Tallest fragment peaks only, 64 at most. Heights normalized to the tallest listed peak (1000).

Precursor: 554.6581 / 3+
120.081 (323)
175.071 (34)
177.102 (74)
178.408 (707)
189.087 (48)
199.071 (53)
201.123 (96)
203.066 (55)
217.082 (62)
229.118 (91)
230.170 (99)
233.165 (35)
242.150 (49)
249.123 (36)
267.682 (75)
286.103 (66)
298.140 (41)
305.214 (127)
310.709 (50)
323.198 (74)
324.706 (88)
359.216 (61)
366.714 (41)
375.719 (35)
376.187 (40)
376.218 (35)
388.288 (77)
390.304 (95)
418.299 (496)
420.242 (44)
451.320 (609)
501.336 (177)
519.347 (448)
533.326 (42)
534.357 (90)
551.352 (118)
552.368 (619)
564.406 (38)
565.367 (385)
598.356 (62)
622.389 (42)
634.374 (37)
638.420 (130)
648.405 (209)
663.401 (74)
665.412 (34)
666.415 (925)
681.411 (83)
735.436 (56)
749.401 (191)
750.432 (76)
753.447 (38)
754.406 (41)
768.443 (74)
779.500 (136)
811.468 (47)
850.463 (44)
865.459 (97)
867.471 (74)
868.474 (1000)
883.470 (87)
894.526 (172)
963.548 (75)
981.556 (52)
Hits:
- [TMTpro]-ITFIDSETK[TMTpro] (0.99)
Mods: a TMTpro tag on the N-terminus and a TMTpro tag on K9
Formula: C63[13C]14H126N12[15N]4O23
Matched intensity: 60%
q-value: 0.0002
Measured neutral mass: 1660.952 Da
Order taken from the database: none
Peak labels:
mz,ion
451.320,y1
552.368,y2
681.411,y3
768.443,y4
883.470,y5
418.299,b1
519.347,b2
666.415,b3
779.500,b4
894.526,b5
981.556,b6
534.357,y2-H2O
267.682,y2-H2O++
663.401,y3-H2O
750.432,y4-H2O
375.719,y4-H2O++
865.459,y5-H2O
501.336,b2-H2O
648.405,b3-H2O
963.548,b6-H2O
390.304,a1
638.420,a3
175.071,int. DS-CO
189.087,int. SE-CO
199.071,int. SE-H2O
201.123,int. ID-CO
203.066,int. DS
217.082,int. SE
229.118,int. ID
249.123,int. TF
376.187,int. FID
120.081,imm(F)
305.214,whole tag

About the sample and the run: Organism of origin: Homo sapiens. Conditions of this sample: strain: HCT116; material: cell lysate; extract: soluble fraction after 48-58 °C heat gradient; multiplexed treatments: water control, O-acetyl-ADP-ribose, ADP-ribose, nicotinamide, NAD, AMP (1 mM each). Protein cleavage by trypsin. Spectra were recorded on Orbitrap Fusion Lumos using HCD fragmentation.